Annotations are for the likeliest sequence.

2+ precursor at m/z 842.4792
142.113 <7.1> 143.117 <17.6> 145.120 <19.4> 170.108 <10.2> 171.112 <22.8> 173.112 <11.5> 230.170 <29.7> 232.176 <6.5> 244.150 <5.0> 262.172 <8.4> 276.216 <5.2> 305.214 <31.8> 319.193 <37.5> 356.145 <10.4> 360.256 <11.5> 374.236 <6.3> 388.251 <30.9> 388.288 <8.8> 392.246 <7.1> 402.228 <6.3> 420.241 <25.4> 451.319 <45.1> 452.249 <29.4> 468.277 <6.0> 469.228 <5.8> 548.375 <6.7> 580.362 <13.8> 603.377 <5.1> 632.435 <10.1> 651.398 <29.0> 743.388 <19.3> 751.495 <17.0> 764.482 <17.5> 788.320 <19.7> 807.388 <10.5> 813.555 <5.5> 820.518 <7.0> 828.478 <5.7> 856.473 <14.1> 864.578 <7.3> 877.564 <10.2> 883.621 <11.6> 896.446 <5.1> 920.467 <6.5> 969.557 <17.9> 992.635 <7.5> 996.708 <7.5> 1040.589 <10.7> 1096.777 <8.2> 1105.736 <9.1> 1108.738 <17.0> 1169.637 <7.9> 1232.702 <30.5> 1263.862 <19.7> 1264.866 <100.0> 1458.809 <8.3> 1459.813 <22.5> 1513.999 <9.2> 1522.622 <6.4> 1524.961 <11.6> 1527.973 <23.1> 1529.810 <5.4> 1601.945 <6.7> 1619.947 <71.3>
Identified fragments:
451.319 → y1 +K[TMTpro]
580.362 → y2 +E
651.398 → y3 +A
764.482 → y4 +L
877.564 → y5 +I
1232.702 → y8 +PEE
452.249 → b1 +[TMTpro]-M[Oxidation]
807.388 → b4 +PEE
920.467 → b5 +I
374.236 → y4-NH3++
743.388 → b4-CH4SO
856.473 → b5-CH4SO
969.557 → b6-CH4SO
1040.589 → b7-CH4SO
1169.637 → b8-CH4SO
305.214 → whole tag
Rank 1: [TMTpro]-M[Oxidation]PEEILAEK[TMTpro], 99%
PTMs: a TMTpro tag on the N-terminus, oxidation on M1 and a TMTpro tag on K9
Cleavages seen: 6 of 8
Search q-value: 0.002
From protein: Carboxylesterase 1E (Ces1e, Q64176)
Residues: 331-339
Species: Mus musculus
Precursor neutral mass: 1682.944 Da

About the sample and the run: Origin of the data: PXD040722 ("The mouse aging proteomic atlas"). Taxon: Mus musculus. Digest: trypsin. The instrument in this experiment was Orbitrap Fusion Lumos.